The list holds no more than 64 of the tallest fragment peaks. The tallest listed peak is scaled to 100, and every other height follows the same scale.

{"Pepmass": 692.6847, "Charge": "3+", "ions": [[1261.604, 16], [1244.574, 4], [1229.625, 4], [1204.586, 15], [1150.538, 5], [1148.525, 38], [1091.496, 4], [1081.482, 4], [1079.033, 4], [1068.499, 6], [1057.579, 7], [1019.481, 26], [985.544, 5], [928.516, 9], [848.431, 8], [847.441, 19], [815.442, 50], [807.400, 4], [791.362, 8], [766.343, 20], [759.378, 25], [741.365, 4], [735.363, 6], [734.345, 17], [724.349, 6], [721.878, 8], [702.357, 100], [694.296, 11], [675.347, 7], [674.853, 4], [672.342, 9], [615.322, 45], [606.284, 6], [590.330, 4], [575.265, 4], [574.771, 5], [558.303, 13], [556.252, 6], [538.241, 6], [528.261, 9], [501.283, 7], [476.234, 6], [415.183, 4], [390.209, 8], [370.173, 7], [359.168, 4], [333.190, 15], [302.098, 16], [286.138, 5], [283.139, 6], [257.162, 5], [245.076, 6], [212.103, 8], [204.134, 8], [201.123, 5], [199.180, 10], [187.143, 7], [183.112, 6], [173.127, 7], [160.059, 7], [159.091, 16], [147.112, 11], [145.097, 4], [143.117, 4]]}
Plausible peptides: {"KNDFTQID[+57.0215]ELISGGPAWK": "good, 90%"}
Mods: carbamidomethylation on D8
Theoretical neutral mass: 2075.0324 Da
Precursor neutral mass: 2075.032 Da
Ions assigned:
y1 +K 147.112
y2 +W 333.190
y4 +PA 501.283
y5 +G 558.303
y6 +G 615.322
y7 +S 702.357
y8 +I 815.442
y9 +L 928.516
y10 +E 1057.579
y11 +D[+57.0215] 1229.625
b5 606.284
b6 +Q 734.345
b7 +I 847.441
b8 +D[+57.0215] 1019.481
b9 +E 1148.525
b9^2+ 574.771
b10 +L 1261.604
b6-NH3^2+ 359.168
b10-NH3 1244.574
internal-IS-CO 173.127
internal-IS-H2O 183.112
internal-IS 201.123
internal-GGP 212.103
internal-GGPA 283.139
internal-ID[+57.0215] 286.138
internal-D[+57.0215]E 302.098
internal-ID[+57.0215]E 415.183
Imm-W 159.091

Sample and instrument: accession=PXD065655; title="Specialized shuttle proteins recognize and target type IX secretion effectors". The sample analysed here came from Flavobacterium johnsoniae. Sample conditions: strain: CJ1827 (streptomycin-resistant derivative of ATCC 17061); material: cell lysate; medium: Casitone Yeast Extract (CYE); extract: anti-GFP co-immunoprecipitation after DSSO cross-linking. Proteolytic enzyme: trypsin. The instrument in this experiment was Q Exactive Plus. Multiply charged fragments may be listed at their singly charged m/z, since the data were charge-deconvoluted.